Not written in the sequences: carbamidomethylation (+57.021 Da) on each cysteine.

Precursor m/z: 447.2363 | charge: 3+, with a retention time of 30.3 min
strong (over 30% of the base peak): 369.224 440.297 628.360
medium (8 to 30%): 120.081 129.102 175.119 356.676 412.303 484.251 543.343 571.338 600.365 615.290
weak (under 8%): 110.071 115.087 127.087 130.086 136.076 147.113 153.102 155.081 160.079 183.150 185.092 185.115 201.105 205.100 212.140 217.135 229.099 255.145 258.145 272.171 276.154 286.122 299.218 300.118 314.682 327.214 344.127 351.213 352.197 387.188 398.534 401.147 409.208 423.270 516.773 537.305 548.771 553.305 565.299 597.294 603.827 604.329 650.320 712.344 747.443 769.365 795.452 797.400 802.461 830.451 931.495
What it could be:
1) RAVLMGPMDPPR (high)
Modifications: none
Order not fixed by the main ion series: R1-V3
Peak annotations:
127.087: int(GP-CO)
155.081: int(GP)
175.119: y1
185.115: y3²⁺
201.105: int(PM-CO)
212.140: b4-NH3²⁺
229.099: int(PM)
255.145: y2-NH3
272.171: y2
286.122: int(MGP)
299.218: a3
314.682: b6²⁺
327.214: b3
344.127: int(PMD)
351.213: y3-H2O
352.197: y3-NH3
356.676: y6²⁺
369.224: y3
401.147: int(GPMD)
412.303: a4
423.270: b4-NH3
440.297: b4
484.251: y4
543.343: a5
571.338: b5
600.365: a6
615.290: y5
628.360: b6
712.344: y6
769.365: y7

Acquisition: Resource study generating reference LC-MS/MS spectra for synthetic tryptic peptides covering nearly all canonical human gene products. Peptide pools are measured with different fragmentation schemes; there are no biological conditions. Conditions of this sample: run type: standard. Fragmentation was carried out by HCD. The sample consists of synthetic peptides.